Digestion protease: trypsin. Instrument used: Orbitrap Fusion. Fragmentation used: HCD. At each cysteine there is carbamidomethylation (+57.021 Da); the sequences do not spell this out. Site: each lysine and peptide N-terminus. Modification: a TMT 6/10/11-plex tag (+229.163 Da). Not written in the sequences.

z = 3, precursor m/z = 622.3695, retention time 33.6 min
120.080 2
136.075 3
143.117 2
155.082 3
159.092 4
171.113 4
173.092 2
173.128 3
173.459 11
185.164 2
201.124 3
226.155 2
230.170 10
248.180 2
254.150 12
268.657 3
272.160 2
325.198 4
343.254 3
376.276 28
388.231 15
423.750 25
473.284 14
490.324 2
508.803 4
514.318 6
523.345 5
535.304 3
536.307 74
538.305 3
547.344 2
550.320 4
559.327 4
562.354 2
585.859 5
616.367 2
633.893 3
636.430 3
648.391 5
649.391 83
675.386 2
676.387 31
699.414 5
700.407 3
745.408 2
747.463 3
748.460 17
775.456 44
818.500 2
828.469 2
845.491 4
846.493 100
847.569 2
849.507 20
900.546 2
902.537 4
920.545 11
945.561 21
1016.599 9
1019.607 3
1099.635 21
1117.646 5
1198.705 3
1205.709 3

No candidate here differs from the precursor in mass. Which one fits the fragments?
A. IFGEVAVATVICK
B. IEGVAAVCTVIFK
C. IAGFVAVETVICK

IFGEVAVATVICK, choice A. Count of matched b and y ions: 18 for A, 5 for B and 10 for C.

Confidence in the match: 99%
Interpreted peaks:
  376.276 y1+ +K
  536.307 y2+ +C
  268.657 y2++
  649.391 y3+ +I
  325.198 y3++
  748.460 y4+ +V
  849.507 y5+ +T
  920.545 y6+ +A
  1019.607 y7+ +V
  343.254 b1+ +I
  490.324 b2+ +F
  547.344 b3+ +G
  676.387 b4+ +E
  775.456 b5+ +V
  846.493 b6+ +A
  945.561 b7+ +V
  1016.599 b8+ +A
  1117.646 b9+ +T
  902.537 y6-H2O+
  1099.635 b9-H2O+
  1198.705 b10-H2O+
  648.391 a4+
  747.463 a5+
  818.500 a6+
  616.367 precursor-H2O+++
  143.117 int. VA-CO
  155.082 int. AT-H2O
  171.113 int. VA
  173.092 int. AT
  173.128 int. TV-CO
  201.124 int. TV
  254.150 int. VAT-H2O
  272.160 int. VAT
  120.080 imm F
  230.170 tag ion